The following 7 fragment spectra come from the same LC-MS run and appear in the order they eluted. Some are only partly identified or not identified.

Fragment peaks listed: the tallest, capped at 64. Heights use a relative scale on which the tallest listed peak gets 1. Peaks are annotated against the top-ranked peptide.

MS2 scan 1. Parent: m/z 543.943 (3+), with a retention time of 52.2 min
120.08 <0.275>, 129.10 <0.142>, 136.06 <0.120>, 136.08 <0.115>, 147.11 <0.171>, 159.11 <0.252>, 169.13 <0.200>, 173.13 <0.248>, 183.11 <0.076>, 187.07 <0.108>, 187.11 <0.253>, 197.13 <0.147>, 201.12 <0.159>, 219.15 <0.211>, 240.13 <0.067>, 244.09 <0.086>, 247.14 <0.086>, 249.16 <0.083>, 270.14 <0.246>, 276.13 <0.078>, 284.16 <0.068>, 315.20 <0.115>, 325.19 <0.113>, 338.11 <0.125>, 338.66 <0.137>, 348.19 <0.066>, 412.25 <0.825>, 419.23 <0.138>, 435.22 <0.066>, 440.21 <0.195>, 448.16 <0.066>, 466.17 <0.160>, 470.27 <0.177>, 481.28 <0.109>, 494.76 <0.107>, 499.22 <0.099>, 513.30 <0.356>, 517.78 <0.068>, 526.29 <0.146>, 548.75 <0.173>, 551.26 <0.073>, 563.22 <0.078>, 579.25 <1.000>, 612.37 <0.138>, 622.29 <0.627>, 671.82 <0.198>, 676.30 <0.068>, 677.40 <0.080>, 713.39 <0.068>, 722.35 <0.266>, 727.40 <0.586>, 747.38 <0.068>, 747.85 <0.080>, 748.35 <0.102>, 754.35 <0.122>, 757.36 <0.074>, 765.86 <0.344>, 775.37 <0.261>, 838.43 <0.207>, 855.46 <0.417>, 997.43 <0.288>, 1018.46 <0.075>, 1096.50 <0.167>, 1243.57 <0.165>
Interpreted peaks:
ion	m/z
y1	147.11
y3	315.20
y4	412.25
y5	513.30
y6	612.37
y7	727.40
y8	855.46
y10 2+	526.29
b2	338.11
b3	466.17
b4	579.25
b5	676.30
b5 2+	338.66
b6	775.37
b8	1018.46
y1-H2O	129.10
y2-NH3	201.12
y8-NH3	838.43
y8-H2O 2+	419.23
y10-NH3 2+	517.78
b2-H3PO4	240.13
b3-H2O	448.16
b4-H3PO4	481.28
b6-H3PO4	677.40
b6-H2O	757.36
a4	551.26
a6	747.38
int PV-CO	169.13
int PV	197.13
int QD	244.09
int PVQ	325.19
int PVQD	440.21
Candidate: [+42.0106]-S[+79.9663]KQIPVQDVTPPAK (98%)

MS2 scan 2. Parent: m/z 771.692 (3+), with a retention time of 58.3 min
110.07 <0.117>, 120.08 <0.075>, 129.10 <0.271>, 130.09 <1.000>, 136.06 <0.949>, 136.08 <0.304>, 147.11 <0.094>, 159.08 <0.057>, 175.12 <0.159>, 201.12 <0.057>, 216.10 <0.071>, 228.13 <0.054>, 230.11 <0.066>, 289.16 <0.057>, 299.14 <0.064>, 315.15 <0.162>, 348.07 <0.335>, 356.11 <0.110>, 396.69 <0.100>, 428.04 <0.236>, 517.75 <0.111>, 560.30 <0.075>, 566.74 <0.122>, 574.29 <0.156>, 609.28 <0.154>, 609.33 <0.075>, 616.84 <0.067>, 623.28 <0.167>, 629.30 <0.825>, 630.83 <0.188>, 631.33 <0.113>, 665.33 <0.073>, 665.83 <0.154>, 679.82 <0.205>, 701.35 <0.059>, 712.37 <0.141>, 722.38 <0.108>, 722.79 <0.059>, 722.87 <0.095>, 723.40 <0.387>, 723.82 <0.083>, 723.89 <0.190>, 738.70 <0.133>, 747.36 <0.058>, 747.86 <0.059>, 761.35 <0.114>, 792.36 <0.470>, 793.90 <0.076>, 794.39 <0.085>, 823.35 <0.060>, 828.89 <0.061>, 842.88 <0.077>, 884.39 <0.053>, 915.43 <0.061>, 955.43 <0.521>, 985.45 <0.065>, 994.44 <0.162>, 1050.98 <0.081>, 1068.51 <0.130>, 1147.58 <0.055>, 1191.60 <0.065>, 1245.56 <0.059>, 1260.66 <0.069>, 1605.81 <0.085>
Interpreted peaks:
ion	m/z
y1	175.12
y2	289.16
y5	629.30
y5 2+	315.15
y6	792.36
y6 2+	396.69
y7	955.43
y8	1068.51
b5	609.33
b10 2+	566.74
b11	1245.56
b11 2+	623.28
b12 2+	679.82
b13 2+	761.35
b14 2+	842.88
b10-H3PO4 2+	517.75
b11-H3PO4	1147.58
b11-H3PO4 2+	574.29
b12-H3PO4	1260.66
b12-H3PO4 2+	630.83
b13-H3PO4 2+	712.37
b14-H3PO4 2+	793.90
immonium H	110.07
immonium Y	136.08
Candidate: KLTEHPS[+79.9663]GSDLLYYPNENR (60%); or KLTEHPSGS[+79.9663]DLLYYPNENR (30%)

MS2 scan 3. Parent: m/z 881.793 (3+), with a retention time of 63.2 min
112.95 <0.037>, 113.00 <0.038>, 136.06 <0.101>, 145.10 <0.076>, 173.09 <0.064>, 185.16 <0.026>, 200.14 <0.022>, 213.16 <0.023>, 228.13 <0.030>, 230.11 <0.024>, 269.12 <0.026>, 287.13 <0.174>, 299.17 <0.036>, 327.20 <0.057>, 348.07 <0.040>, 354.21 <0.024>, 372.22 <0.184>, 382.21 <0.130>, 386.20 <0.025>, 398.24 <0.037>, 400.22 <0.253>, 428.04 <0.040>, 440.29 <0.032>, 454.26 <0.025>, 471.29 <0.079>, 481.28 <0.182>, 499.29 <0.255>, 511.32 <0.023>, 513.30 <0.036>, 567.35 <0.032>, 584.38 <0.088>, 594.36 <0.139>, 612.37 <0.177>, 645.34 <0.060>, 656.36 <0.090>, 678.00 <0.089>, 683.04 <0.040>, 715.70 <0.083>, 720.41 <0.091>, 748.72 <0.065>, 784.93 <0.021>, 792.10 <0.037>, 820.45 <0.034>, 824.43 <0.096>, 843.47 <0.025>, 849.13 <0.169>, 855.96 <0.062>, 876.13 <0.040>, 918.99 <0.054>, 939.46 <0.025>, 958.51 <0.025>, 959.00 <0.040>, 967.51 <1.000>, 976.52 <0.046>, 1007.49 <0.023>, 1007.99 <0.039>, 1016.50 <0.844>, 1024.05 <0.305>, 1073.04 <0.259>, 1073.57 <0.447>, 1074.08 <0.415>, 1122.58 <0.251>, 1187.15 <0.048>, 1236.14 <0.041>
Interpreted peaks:
ion	m/z
y13 2+	656.36
y14 2+	720.41
y15 2+	784.93
y16 2+	820.45
y17 2+	855.96
y18 2+	939.46
y20 2+	1016.50
y21 2+	1073.04
y22 2+	1122.58
y25 2+	1236.14
y25 3+	824.43
b2	173.09
b3	230.11
b4	287.13
b5	400.22
b6	499.29
b7	612.37
y19-H3PO4 2+	918.99
y20-H3PO4 2+	967.51
y20-H2O 2+	1007.49
y20-NH3 2+	1007.99
y21-H3PO4 2+	1024.05
y25-H3PO4 2+	1187.15
b4-H2O	269.12
b5-H2O	382.21
b6-H2O	481.28
b7-H2O	594.36
a2	145.10
a5	372.22
a6	471.29
a7	584.38
precursor-H3PO4 3+	849.13
int IV-CO	185.16
int IV	213.16
int GGI	228.13
int AGGI	299.17
int GGIV	327.20
Candidate: TAGGIVLPGS[+79.9663]AAEKPNRGEVVAVGTGR (99%)

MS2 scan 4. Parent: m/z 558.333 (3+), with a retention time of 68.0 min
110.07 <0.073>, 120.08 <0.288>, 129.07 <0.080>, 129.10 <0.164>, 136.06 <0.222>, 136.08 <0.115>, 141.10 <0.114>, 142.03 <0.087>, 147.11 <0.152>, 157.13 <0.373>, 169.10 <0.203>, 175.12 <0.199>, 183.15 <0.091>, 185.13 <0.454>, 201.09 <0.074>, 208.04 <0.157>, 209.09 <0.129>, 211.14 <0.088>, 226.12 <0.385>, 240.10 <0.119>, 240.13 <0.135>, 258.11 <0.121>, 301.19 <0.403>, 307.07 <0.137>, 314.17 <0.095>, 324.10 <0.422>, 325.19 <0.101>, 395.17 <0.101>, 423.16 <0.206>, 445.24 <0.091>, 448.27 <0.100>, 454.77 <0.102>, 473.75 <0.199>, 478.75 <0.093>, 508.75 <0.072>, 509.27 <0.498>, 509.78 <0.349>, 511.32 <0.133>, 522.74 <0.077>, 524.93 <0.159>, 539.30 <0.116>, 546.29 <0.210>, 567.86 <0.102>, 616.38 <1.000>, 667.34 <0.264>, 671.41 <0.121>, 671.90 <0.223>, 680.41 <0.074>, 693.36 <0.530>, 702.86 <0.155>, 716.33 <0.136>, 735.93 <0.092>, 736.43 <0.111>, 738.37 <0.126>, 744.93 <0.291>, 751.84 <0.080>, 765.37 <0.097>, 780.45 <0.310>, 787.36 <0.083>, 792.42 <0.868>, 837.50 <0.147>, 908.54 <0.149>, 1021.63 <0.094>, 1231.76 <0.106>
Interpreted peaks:
ion	m/z
y1	175.12
y4	539.30
y7	837.50
y8	908.54
y8 2+	454.77
y9	1021.63
y9 2+	511.32
y11	1231.76
y11 2+	616.38
y12 2+	680.41
y13 2+	744.93
y14 2+	780.45
b2	185.13
b3	314.17
y12-NH3 2+	671.90
y13-H2O 2+	735.93
a2	157.13
immonium H	110.07
y13-H2O 2+ iso1	736.43
Candidate: LAEQPLLAGLKHLNR (99%)

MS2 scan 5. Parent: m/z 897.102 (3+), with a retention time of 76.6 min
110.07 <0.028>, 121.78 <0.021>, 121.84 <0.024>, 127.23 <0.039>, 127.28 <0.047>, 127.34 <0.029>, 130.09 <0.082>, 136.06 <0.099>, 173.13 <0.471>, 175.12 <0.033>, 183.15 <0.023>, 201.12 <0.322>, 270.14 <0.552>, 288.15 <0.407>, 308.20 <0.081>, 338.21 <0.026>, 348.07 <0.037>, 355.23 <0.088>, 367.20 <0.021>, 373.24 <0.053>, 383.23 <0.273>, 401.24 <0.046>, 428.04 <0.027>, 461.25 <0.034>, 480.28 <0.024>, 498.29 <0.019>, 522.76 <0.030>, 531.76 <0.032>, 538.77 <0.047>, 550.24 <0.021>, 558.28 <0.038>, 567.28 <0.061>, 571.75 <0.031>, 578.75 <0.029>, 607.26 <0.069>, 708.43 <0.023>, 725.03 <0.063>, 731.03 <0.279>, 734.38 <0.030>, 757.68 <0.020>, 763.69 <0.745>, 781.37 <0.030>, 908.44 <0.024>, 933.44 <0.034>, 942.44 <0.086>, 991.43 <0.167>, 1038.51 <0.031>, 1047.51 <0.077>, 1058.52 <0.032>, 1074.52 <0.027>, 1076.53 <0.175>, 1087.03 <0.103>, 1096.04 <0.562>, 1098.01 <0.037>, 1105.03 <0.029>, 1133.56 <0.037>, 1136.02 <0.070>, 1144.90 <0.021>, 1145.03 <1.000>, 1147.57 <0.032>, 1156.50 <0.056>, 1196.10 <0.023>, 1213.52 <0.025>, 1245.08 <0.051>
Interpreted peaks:
ion	m/z
y1	175.12
y5	461.25
y8	734.38
y10	908.44
y12	1076.53
y12 2+	538.77
y13	1147.57
y21 2+	991.43
y24 2+	1145.03
y26 2+	1245.08
b2	201.12
b3	288.15
b4	401.24
b5	498.29
b7	708.43
y12-H2O	1058.52
y21-H3PO4 2+	942.44
y23-H3PO4 2+	1047.51
y24-H3PO4 2+	1096.04
y24-H2O 2+	1136.02
y26-H3PO4 2+	1196.10
b3-H2O	270.14
b4-H2O	383.23
b5-H2O	480.28
a2	173.13
a4	373.24
int LPP	308.20
immonium H	110.07
Candidate: SISLPPLPSATSSS[+79.9663]HAPASSSSVGASAR (20%); or SISLPPLPSATSS[+79.9663]SHAPASSSSVGASAR (20%); or SISLPPLPSATS[+79.9663]SSHAPASSSSVGASAR (15%); or SISLPPLPS[+79.9663]ATSSSHAPASSSSVGASAR (15%)

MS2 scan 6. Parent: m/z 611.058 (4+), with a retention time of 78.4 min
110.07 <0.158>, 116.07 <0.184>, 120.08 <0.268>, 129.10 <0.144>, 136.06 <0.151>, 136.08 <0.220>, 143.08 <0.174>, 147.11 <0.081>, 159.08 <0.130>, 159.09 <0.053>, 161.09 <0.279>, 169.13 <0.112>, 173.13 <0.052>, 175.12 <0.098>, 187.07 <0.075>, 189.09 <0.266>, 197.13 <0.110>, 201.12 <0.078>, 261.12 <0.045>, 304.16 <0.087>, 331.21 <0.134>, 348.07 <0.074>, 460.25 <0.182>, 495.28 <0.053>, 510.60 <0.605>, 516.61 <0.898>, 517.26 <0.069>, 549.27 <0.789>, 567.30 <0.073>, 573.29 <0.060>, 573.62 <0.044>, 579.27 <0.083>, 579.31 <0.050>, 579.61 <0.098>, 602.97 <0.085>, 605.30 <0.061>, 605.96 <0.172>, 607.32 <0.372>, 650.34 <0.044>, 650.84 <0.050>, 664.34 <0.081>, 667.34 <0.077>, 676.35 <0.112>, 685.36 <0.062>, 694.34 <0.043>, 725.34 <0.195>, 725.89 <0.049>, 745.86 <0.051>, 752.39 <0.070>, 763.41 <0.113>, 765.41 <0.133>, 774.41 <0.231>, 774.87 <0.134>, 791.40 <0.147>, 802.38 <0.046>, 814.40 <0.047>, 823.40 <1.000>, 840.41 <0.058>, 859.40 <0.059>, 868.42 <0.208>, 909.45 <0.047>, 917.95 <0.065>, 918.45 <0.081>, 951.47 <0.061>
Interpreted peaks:
ion	m/z
y1	175.12
y3	331.21
y4	460.25
y5	607.32
y5 2+	304.16
y7	763.41
y9	951.47
y20 3+	752.39
b2	187.07
b12 2+	664.34
b13 2+	745.86
b16 2+	868.42
b16 3+	579.27
b17 2+	917.95
b16-H2O 2+	859.40
a2	159.08
immonium H	110.07
immonium F	120.08
immonium Y	136.08
b17 2+ iso1	918.45
Candidate: DATTHVLTHTLHYGMGVFEGVR (90%)

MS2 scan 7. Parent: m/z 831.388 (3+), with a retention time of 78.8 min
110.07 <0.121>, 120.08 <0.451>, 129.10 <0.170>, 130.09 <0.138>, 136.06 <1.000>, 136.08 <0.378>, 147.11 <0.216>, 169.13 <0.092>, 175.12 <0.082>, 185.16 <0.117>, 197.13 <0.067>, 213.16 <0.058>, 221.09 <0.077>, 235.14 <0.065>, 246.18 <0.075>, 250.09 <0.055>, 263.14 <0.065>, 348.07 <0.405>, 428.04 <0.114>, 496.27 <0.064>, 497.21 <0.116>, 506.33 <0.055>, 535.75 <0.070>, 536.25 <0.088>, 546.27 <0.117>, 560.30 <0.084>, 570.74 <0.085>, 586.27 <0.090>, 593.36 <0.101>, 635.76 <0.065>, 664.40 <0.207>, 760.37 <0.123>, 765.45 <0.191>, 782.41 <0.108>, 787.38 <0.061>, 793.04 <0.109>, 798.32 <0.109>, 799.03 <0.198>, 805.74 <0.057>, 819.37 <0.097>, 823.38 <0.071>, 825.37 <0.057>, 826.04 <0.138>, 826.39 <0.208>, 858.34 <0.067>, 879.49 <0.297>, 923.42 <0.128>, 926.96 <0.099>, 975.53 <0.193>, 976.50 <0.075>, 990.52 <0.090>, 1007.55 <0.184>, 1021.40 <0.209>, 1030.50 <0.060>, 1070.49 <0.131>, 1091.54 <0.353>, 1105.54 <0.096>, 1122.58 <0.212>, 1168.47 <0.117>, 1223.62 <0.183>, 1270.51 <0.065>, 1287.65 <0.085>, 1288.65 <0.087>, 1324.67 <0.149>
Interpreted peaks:
ion	m/z
y1	147.11
y2	246.18
y4	506.33
y5	593.36
y6	664.40
y7	765.45
y8	879.49
y9	1007.55
y10	1122.58
y11	1223.62
y12	1324.67
b2	221.09
b7	858.34
b8	1021.40
b9	1168.47
y1-H2O	129.10
y1-NH3	130.09
y9-NH3	990.52
y10-NH3	1105.54
b7-H3PO4	760.37
b8-H3PO4	923.42
b9-H3PO4	1070.49
b9-H3PO4 2+	535.75
b10-H3PO4 2+	586.27
b13-H2O 2+	798.32
precursor-H2O 3+	825.37
int LV-CO	185.16
int LV	213.16
immonium F	120.08
immonium Y	136.08
b9-H3PO4 2+ iso1	536.25
Candidate: YGVKDS[+79.9663]QYFTTDQNTASFLVK (99%)

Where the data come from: The sample originates from Pseudomonas aeruginosa PAO1. LB cultures with L-arabinose induction; urea lysis, trypsin digestion, reduction/alkylation, phosphopeptide enrichment; nano-LC (EASY-nLC 1000, 15 cm C18) with data-dependent MS/MS on Q Exactive Plus/HF; MaxQuant search. Sample conditions: strain: PAO1; genotype: overexpression of pfkA-pfkB-pfpC (KKP) from pHERD20T; treatment: L-arabinose induction; medium: LB with ampicillin. enzyme=trypsin. Run on Q Exactive HF, fragmented with HCD.